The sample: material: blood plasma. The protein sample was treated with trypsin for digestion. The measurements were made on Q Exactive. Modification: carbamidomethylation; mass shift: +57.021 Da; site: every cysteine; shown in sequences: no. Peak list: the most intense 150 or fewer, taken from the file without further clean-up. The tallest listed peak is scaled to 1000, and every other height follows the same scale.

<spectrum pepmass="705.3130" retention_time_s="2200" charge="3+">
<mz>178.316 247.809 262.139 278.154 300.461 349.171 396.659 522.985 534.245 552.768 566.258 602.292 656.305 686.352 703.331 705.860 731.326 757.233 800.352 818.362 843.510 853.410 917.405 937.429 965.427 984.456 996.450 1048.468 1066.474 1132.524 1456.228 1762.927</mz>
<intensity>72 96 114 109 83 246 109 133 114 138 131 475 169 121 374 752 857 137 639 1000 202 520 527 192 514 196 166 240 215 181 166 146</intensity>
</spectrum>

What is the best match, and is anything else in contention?
RAETGSESFTMGM[Oxidation]NHLSDK
ID confidence: 0.95
Lower-ranked matches: none found

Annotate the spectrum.
* 818.362 = b8
* 731.326 = b7
* 800.352 = y14^2+
* 917.405 = y8
* 853.410 = y8-CH4SO
* 965.427 = b9
* 602.292 = b6
* 703.331 = a7
* 349.171 = y3
* 1048.468 = y9
* 1066.474 = b10
* 984.456 = y9-CH4SO
* 937.429 = a9
* 566.258 = y10-H2O^2+
* 262.139 = y2

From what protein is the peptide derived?
Cystein proteinase inhibitor protein salarin (salarin, Q70SU8), residues 234 to 252.

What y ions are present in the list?
y2, y3, y8, y9 and y14.

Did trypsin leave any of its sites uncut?
1 found, after R1.

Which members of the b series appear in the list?
b6, b7, b8, b9 and b10.